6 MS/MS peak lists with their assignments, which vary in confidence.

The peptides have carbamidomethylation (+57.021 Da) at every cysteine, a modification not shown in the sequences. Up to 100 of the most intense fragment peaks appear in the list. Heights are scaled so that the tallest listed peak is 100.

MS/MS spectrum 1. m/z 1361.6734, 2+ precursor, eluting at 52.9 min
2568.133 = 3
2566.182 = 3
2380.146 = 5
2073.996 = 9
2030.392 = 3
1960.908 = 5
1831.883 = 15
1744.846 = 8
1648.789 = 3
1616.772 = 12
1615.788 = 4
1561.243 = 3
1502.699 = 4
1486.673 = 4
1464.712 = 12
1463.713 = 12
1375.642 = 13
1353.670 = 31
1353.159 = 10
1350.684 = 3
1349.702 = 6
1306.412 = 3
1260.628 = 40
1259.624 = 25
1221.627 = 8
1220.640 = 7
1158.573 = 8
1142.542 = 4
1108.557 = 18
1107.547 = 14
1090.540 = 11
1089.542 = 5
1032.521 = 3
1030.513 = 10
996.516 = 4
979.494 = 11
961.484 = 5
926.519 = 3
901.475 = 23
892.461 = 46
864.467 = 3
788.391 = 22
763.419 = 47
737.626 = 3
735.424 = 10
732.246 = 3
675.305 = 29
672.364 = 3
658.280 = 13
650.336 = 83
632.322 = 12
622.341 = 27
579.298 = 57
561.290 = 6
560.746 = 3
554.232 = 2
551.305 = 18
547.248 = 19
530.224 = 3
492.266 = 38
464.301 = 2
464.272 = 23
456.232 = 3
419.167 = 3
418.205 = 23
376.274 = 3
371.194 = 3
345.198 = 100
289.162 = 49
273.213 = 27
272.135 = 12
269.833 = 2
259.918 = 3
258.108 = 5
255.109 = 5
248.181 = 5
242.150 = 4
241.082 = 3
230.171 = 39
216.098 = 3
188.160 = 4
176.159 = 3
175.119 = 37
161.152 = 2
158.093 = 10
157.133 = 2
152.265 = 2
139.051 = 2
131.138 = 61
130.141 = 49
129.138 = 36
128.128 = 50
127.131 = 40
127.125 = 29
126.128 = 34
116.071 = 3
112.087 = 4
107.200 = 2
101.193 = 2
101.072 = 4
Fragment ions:
- 175.119: y1 +R
- 289.162: y2 +N
- 418.205: y3 +E
- 547.248: y4 +E
- 675.305: y5 +Q
- 788.391: y6 +L
- 901.475: y7 +L
- 1030.513: y8 +E
- 1158.573: y9 +Q
- 1259.624: y10 +T
- 1502.699: y12 +QD
- 1615.788: y13 +L
- 1107.547: b10
- 1463.713: b13 +LQD
- 158.093: y1-NH3
- 272.135: y2-NH3
- 530.224: y4-NH3
- 658.280: y5-NH3
- 1353.159: parent-NH3 2+
- 371.194: internal QEL
- 101.072: imm. Q
- 112.087: imm. R-NH3
- 1108.557: b10 iso1
- 1464.712: b13 iso1
Candidate: TKDFSALESQLQDTQELLQEENR
Confidence in the match: probable
Lower-ranked matches: none close
From protein: Myosin-9 (MYH9, P35579) | Protein positions: 1300-1322 | Measured neutral mass: 2721.332 Da

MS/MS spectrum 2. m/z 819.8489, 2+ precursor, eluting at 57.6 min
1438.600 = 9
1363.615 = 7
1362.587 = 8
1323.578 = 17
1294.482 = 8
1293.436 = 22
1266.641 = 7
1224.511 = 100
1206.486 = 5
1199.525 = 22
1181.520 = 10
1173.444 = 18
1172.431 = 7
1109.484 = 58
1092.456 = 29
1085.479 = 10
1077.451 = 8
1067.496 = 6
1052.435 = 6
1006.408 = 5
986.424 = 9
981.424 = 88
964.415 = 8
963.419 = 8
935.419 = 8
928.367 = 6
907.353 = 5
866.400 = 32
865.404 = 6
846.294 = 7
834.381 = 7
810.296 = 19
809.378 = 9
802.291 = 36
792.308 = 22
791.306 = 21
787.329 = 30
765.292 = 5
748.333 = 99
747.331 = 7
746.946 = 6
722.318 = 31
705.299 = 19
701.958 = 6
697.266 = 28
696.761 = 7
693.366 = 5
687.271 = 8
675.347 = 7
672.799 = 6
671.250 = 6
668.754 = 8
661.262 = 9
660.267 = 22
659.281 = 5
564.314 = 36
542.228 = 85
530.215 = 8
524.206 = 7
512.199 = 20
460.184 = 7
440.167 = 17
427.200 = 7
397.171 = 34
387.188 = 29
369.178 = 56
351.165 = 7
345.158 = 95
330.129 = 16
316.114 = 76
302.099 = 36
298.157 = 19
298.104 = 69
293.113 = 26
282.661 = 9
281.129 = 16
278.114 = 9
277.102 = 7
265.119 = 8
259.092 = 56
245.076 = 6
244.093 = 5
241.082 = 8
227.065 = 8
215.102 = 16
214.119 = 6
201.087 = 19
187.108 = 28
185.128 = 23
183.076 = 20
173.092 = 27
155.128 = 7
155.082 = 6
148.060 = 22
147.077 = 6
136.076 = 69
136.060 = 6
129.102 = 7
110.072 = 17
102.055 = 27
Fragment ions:
- 148.060: y1 +E
- 277.102: y2 +E
- 440.167: y3 +Y
- 809.378: y6 +RVN
- 866.400: y7 +G
- 981.424: y8 +D
- 1109.484: y9 +Q
- 1224.511: y10 +D
- 1323.578: y11 +V
- 1438.600: y12 +D
- 201.087: b2 +EA
- 316.114: b3 +D
- 530.215: b5 +VD
- 986.424: b9
- 1085.479: b10 +V
- 1199.525: b11 +N
- 1362.587: b12 +Y
- 259.092: y2-H2O
- 963.419: y8-H2O
- 1092.456: y9-NH3
- 183.076: b2-H2O
- 298.104: b3-H2O
- 397.171: b4-H2O
- 512.199: b5-H2O
- 1181.520: b11-H2O
- 672.799: b12-H2O 2+
- 102.055: a1
- 173.092: a2
- 187.108: internal DV-CO
- 214.119: internal VN
- 215.102: internal DV
- 244.093: internal DQ
- 265.119: internal YE-CO
- 278.114: internal NY
- 293.113: internal YE
- 330.129: internal DVD
- 136.076: imm. Y
- 964.415: y8-H2O iso1
Candidate: EADVDQDGRVNYEE
Confidence in the match: secure
Lower-ranked matches: none close
From protein: Calmodulin-like protein 5 (CALML5, Q9NZT1) | Protein positions: 125-138 | Measured neutral mass: 1637.683 Da

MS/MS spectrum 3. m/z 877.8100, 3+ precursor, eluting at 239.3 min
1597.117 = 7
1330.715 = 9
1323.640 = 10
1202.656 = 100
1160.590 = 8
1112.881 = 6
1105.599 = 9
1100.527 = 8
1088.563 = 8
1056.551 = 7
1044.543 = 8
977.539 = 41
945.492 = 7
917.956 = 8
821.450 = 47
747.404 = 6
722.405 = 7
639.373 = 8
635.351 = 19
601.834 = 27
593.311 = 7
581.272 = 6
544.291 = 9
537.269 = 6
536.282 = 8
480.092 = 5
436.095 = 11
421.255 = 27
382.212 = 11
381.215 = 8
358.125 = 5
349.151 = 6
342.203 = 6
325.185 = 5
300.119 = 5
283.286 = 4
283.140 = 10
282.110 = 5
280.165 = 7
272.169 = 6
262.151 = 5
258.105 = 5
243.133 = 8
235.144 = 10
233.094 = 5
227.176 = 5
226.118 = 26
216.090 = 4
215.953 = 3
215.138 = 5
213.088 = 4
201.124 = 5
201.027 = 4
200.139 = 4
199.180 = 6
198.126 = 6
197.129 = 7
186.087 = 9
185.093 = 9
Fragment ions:
- 421.255: y3 +FVR
- 536.282: y4 +D
- 635.351: y5 +V
- 821.450: y7 +SV
- 977.539: y9 +GV
- 1105.599: y10 +Q
- 1202.656: y11 +P
- 601.834: y11 2+
- 1330.715: y12 +Q
- 227.176: b2 +LL
- 342.203: b3 +D
- 639.373: b6 +PSI
- 1088.563: y10-NH3
- 593.311: y11-NH3 2+
- 722.405: b7-H2O
- 199.180: a2
- 185.093: internal PS
- 186.087: internal GQ
- 197.129: internal IT-H2O
- 198.126: internal QP-CO
- 201.124: internal SI
- 213.088: internal DP
- 215.138: internal IT
- 226.118: internal QP
- 282.110: internal DPS-H2O
- 283.140: internal PQG
- 300.119: internal DPS
- 325.185: internal VQP
- 349.151: internal GQY
Candidate: LLDPSITLGQYVQPQGVSVVDFVR selected as M+1
Confidence in the match: uncertain
Lower-ranked matches: LLDPSITLGQ[Deamidated]YVQPQGVSVVDFVR [outside chance]
The extra dalton could be deamidation or an isotope peak.
From protein: Elongation factor Ts, mitochondrial (TSFM, P43897) | Protein positions: 289-312 | Measured neutral mass: 2630.408 Da (M+1 peak)

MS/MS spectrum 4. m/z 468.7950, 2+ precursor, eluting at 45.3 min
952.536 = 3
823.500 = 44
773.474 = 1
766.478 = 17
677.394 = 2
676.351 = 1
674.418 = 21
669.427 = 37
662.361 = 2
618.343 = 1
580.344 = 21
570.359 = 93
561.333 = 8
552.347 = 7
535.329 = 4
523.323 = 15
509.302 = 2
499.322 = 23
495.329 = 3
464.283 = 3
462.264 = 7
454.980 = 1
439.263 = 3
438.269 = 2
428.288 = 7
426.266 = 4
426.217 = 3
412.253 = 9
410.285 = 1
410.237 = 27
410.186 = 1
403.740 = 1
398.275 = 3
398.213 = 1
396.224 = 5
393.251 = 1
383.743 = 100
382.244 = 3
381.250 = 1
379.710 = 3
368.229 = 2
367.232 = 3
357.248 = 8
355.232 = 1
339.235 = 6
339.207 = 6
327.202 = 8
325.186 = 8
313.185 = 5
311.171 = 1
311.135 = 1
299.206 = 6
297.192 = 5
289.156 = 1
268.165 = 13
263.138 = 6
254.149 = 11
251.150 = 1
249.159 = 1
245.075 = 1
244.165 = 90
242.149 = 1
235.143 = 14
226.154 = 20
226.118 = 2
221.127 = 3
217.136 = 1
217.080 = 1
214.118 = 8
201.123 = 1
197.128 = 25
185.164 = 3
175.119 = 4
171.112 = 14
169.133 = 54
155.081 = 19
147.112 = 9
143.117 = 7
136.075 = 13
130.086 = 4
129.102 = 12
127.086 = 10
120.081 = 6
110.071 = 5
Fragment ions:
- 147.112: y1 +K
- 244.165: y2 +P
- 357.248: y3 +I
- 428.288: y4 +A
- 499.322: y5 +A
- 570.359: y6 +A
- 669.427: y7 +V
- 766.478: y8 +P
- 383.743: y8 2+
- 823.500: y9 +G
- 412.253: y9 2+
- 171.112: b2 +IG
- 268.165: b3 +P
- 367.232: b4 +V
- 438.269: b5 +A
- 509.302: b6 +A
- 580.344: b7 +A
- 129.102: y1-H2O
- 130.086: y1-NH3
- 226.154: y2-H2O
- 339.235: y3-H2O
- 403.740: y9-NH3 2+
- 143.117: a2
- 552.347: a7
- 127.086: internal GP-CO
- 155.081: internal GP
- 169.133: internal PV-CO
- 197.128: internal PV
- 214.118: internal AAA
- 242.149: internal VAA
- 254.149: internal GPV
- 313.185: internal VAAA
- 325.186: internal GPVA
- 327.202: internal AAAI
- 410.237: internal PVAAA
- 523.323: internal PVAAAI
Candidate: IGPVAAAIPK
Confidence in the match: secure
Lower-ranked matches: none close
From protein: E3 ubiquitin-protein ligase MYCBP2 (MYCBP2, O75592) | Protein positions: 1956-1965 | Measured neutral mass: 935.575 Da

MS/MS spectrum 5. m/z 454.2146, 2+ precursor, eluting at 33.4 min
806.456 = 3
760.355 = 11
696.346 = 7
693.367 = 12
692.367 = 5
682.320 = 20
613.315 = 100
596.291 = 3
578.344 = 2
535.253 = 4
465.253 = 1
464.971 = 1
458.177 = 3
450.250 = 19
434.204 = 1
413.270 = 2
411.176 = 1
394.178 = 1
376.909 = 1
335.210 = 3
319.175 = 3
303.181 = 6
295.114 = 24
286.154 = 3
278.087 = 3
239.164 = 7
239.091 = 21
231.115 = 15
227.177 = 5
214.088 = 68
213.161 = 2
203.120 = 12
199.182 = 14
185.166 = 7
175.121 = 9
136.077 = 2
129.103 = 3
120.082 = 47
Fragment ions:
- 175.121: y1 +R
- 303.181: y2 +Q
- 450.250: y3 +F
- 613.315: y4 +Y
- 760.355: y5 +M[Oxidation]
- 295.114: b2 +FM[Oxidation]
- 458.177: b3 +Y
- 286.154: y2-NH3
- 596.291: y4-NH3
- 231.115: b2-CH4SO
- 394.178: b3-CH4SO
- 120.082: imm. F
- 136.077: imm. Y
Candidate: FM[Oxidation]YFQR
Confidence in the match: secure
Lower-ranked matches: none close
Measured neutral mass: 906.415 Da

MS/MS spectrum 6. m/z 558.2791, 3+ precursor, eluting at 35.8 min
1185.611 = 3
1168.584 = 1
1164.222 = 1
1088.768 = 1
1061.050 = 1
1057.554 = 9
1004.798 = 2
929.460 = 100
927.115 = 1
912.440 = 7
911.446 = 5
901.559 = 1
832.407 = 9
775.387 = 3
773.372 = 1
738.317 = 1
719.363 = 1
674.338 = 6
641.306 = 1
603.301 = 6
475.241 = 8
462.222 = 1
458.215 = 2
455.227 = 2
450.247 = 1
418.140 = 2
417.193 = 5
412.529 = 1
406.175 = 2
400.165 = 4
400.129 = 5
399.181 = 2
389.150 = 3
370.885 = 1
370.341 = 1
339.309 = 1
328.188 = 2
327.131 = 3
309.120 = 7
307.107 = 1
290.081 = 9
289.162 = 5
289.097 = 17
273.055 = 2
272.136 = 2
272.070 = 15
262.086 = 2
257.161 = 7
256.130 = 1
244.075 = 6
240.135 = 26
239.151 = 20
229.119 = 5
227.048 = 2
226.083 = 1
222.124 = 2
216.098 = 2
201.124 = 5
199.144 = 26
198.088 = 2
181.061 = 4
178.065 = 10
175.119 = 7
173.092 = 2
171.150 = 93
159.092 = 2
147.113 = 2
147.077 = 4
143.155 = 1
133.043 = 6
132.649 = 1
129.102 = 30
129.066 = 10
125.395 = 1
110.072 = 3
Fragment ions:
- 175.119: y1 +R
- 289.162: y2 +N
- 475.241: y3 +W
- 603.301: y4 +Q
- 674.338: y5 +A
- 775.387: y6 +T
- 832.407: y7 +G
- 929.460: y8 +P
- 1057.554: y9 +K
- 1185.611: y10 +Q
- 199.144: b2 +VV
- 328.188: b3 +E
- 272.136: y2-NH3
- 458.215: y3-NH3
- 911.446: y8-H2O
- 912.440: y8-NH3
- 1168.584: y10-NH3
- 171.150: a2
- 173.092: internal TA
- 201.124: internal VE-CO
- 229.119: internal VE
- 256.130: internal PGT
- 257.161: internal QK
- 262.086: internal EC-CO
- 272.070: internal EC-H2O
- 289.097: internal CQ
- 290.081: internal EC
- 389.150: internal VEC
- 400.129: internal ECQ-H2O
- 417.193: internal CQK
- 418.140: internal ECQ
- 455.227: internal PGTAQ
- 641.306: internal PGTAQW
- 133.043: imm. C(cam)
- 159.092: imm. W
Candidate: VVECQKPGTAQWNR
Confidence in the match: secure
Lower-ranked matches: none close
From protein: Titin (TTN, Q8WZ42) | Protein positions: 18766-18779 | Measured neutral mass: 1671.815 Da

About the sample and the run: The sample derives from Homo sapiens. Fragmentation technique: HCD.